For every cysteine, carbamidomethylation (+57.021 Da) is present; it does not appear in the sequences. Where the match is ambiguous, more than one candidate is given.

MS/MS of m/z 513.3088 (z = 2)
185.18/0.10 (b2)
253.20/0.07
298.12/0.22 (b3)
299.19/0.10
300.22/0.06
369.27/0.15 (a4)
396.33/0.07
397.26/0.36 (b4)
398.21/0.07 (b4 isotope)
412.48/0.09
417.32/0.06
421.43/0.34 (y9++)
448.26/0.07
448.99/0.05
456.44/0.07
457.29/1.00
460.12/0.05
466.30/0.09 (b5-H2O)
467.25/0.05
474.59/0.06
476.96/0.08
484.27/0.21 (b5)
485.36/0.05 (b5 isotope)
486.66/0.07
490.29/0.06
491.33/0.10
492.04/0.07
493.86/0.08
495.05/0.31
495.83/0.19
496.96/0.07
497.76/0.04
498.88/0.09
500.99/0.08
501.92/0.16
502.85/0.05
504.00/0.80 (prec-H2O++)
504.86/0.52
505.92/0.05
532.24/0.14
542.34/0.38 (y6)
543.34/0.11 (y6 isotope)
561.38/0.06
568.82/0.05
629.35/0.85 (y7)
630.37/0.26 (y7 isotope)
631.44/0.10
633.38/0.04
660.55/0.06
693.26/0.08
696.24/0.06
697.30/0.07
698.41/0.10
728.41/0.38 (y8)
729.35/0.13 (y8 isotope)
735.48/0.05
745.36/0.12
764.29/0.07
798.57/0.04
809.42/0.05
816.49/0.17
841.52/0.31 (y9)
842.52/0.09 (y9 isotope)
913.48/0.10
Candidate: IALVSPAGAAR - high
Formula: C45H80N14O13 | Calculated monoisotopic mass: 1024.6029 Da | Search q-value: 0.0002 | Observed mass: 1024.603 Da

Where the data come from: Origin (species): Ceratopteris richardii. Conditions of this sample: run type: fraction series; material: frond extract; extract: native extract, size exclusion chromatography. The protease here was trypsin. The mass spectrometer was Orbitrap Fusion. MS2 resolution: low (0.5 m/z tolerance).